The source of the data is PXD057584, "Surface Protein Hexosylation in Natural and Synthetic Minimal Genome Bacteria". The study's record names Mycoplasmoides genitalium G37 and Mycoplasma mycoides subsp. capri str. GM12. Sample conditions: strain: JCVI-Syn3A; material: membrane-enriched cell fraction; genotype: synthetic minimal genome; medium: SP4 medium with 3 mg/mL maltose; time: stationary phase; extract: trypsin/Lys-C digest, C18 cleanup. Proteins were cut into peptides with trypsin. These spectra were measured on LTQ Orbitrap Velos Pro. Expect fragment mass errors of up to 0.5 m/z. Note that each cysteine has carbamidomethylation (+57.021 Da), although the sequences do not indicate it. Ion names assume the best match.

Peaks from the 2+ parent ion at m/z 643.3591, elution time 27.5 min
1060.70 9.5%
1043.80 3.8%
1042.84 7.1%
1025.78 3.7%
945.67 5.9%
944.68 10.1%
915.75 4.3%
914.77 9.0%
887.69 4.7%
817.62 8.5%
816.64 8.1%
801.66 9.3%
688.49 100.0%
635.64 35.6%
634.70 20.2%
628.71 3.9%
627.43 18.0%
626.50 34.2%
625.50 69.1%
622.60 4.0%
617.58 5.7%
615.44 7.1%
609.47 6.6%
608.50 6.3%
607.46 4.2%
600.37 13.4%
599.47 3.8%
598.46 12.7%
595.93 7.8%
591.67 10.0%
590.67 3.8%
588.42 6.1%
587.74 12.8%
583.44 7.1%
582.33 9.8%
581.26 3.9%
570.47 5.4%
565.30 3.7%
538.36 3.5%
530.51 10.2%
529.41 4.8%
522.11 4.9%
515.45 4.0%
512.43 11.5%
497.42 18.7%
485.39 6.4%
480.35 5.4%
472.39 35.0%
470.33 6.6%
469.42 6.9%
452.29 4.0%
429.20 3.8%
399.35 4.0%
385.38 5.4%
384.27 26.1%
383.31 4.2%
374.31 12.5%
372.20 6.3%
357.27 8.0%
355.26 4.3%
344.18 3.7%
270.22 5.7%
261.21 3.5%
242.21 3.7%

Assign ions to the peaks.
587.74 y5 | 688.49 y6 +T | 801.66 y7 +I | 914.77 y8 +L | 485.39 b4 | 598.46 b5 +I | 355.26 b3-NH3 | 344.18 a3 | 634.70 prec-H2O++ | 599.47 b5 13C | 915.75 y8 13C

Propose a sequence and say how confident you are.
NEQLITNTKPK (0.98)

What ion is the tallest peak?
The ion observed at m/z 688.49 is y6. It represents the last 6 residues (TNTKPK), charge 1+.

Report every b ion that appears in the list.
b4 and b5.